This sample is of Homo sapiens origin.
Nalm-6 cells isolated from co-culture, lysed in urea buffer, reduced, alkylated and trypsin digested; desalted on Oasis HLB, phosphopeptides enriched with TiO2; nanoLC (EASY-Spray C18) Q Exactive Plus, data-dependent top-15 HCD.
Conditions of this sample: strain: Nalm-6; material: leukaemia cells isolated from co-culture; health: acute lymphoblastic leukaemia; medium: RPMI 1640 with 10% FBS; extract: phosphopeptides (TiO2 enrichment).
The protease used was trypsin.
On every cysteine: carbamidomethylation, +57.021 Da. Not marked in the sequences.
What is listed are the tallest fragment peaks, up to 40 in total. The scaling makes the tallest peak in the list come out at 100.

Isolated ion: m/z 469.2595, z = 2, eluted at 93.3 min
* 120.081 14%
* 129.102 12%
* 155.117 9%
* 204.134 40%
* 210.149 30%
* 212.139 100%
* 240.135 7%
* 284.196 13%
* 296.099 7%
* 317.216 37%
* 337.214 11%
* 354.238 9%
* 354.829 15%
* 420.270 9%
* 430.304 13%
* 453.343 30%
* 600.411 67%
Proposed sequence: GS[Phospho]IGLLLGK
ID confidence: very high, 99%
Monoisotopic mass: 936.5045 Da
Precursor mass error: -0.1 ppm
Bonds covered: 4 of 8
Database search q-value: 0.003
Protein's organism: Homo sapiens
Measured neutral mass: 936.504 Da
Order taken from the database: G1-I3, G4-L5, G8-K9
Interpreted peaks: y1-H2O at 129.102, y2 at 204.134, b3-H3PO4 at 240.135, internal IGL at 284.196, y3 at 317.216, prec-H3PO4^2+ at 420.270, y4 at 430.304, y6 at 600.411